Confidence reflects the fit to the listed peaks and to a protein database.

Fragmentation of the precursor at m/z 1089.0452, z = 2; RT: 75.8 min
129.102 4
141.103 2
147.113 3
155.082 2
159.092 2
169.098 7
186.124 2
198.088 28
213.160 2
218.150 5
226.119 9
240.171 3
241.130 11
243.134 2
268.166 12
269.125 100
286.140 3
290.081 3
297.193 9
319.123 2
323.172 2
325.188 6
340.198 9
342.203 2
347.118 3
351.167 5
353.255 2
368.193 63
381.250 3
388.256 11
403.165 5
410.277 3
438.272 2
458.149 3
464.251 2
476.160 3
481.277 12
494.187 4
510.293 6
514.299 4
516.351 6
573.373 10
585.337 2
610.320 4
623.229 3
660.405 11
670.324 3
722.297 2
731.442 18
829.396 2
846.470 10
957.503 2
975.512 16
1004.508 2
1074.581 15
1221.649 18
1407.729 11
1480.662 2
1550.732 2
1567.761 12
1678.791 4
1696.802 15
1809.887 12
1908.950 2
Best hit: [Carbamyl]-GPAVIEC[Carbamidomethyl]WFVEDASGKGLAK (high, 99%)
Formula: C97H149N25O30S
Calculated mass: 2176.0623 Da
Precursor error: +6.2 ppm
Share of listed intensity explained: 89%
Bond coverage: 17 of 19
Protein: Tapasin (TAPBP, O15533)
Species: Homo sapiens
Neutral mass: 2176.076 Da
Residues the ladder does not order: G1-P2, G17-L18
Interpreted peaks:
y1-H2O	129.102
internal-PA-CO	141.103
y1	147.113
imm. W	159.092
internal-PA	169.098
internal-GK	186.124
b2	198.088
internal-VI	213.160
y2	218.150
a3	241.130
internal-IE	243.134
internal-PAV	268.166
b3	269.125
internal-EC[Carbamidomethyl]	290.081
internal-C[Carbamidomethyl]W-CO	319.123
a4	340.198
internal-VIE	342.203
internal-C[Carbamidomethyl]W	347.118
b4	368.193
internal-PAVI	381.250
y4	388.256
internal-IEC[Carbamidomethyl]	403.165
internal-EC[Carbamidomethyl]W-H2O	458.149
internal-EC[Carbamidomethyl]W	476.160
b5	481.277
internal-C[Carbamidomethyl]WF	494.187
internal-PAVIE	510.293
y5	516.351
y6	573.373
b6	610.320
internal-EC[Carbamidomethyl]WF	623.229
y7	660.405
internal-PAVIEC[Carbamidomethyl]	670.324
y8	731.442
y9	846.470
y10-H2O	957.503
y10	975.512
y11	1074.581
y12	1221.649
y13	1407.729
y14-NH3	1550.732
y14	1567.761
y15-H2O	1678.791
y15	1696.802
y16	1809.887
y17	1908.950

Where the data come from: Species sampled: Homo sapiens. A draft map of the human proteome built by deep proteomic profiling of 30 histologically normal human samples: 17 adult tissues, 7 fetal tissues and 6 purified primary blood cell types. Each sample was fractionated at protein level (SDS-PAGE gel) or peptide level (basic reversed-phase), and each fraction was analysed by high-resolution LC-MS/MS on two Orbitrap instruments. Which fragmentation method? HCD.